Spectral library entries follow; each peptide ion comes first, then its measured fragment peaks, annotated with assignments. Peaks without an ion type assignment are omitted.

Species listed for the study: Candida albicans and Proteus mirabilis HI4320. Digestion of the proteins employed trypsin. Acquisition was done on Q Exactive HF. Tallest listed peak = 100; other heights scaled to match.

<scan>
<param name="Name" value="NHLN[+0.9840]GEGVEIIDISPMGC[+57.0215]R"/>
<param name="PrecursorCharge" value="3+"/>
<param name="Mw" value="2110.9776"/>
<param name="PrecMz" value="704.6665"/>
<mz_values>129.103 157.098 158.093 175.120 183.113 185.093 187.072 201.125 218.061 229.119 235.083 252.110 342.205 348.162 365.194 375.147 392.172 480.221 523.215 603.236 620.267 707.296 723.304 794.379 820.381 822.377 934.400 935.408 951.421 1048.493 1064.496</mz_values>
<intensity_values>22 8 9 42 8 7 6 32 6 14 17 41 7 8 31 15 25 13 20 22 100 95 45 10 60 41 10 75 80 25 26</intensity_values>
<label>"internal GV-CO" "internal GV" "y1-NH3" "y1" "internal IS-H2O" "internal SP" "internal GE" "internal IS" "internal GC[+57.0215]" "internal LN[+0.9840]" "b2-NH3" "b2" "internal VEI" "b3-NH3" "b3" "y3-NH3" "y3" "b4" "y4" "y5-NH3" "y5" "y6" "b7" "a8" "y7" "b8" "b9-NH3" "y8" "b9" "y9" "b10"</label>
</scan>
Certainty: 0.99

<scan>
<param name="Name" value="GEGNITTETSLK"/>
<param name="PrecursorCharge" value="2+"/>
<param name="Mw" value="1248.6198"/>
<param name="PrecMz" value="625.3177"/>
<mz_values>129.103 130.086 147.113 159.077 187.072 244.093 260.196 329.217 340.124 347.229 448.278 577.318 678.366 779.424 892.494</mz_values>
<intensity_values>98 70 75 93 81 20 38 10 12 39 45 26 58 100 35</intensity_values>
<label>"y1-H2O" "y1-NH3" "y1" "a2" "b2" "b3" "y2" "y3-H2O" "b4-H2O" "y3" "y4" "y5" "y6" "y7" "y8"</label>
</scan>
Certainty: 0.99

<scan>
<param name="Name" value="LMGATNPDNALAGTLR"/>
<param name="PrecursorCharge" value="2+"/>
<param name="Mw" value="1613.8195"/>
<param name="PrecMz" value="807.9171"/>
<mz_values>175.119 217.138 245.131 260.105 288.202 302.153 327.132 446.272 517.307 630.394 701.426 815.474 930.491 1027.549 1141.590 1242.640 1243.643 1370.701</mz_values>
<intensity_values>32 42 18 14 14 28 11 15 27 12 18 47 12 100 25 11 12 15</intensity_values>
<label>"y1" "a2" "b2" "internal MGA" "y2" "b3" "internal NPD" "y4" "y5" "y6" "y7" "y8" "y9" "y10" "y11" "y12" "y12 M+1" "y14"</label>
</scan>
Certainty: 0.99

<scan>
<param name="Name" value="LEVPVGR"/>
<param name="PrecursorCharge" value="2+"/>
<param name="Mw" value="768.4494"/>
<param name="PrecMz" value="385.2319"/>
<mz_values>158.092 169.134 175.119 197.129 214.635 215.115 215.139 232.141 243.134 254.152 314.181 331.208 410.252 411.235 428.262 527.330 656.370</mz_values>
<intensity_values>11 26 60 26 4 9 76 10 60 4 5 12 7 17 100 44 14</intensity_values>
<label>"y1-NH3" "internal VP-CO" "y1" "internal VP" "y4++" "y2-NH3" "a2" "y2" "b2" "internal PVG" "y3-NH3" "y3" "y4-H2O" "y4-NH3" "y4" "y5" "y6"</label>
</scan>
Certainty: 0.99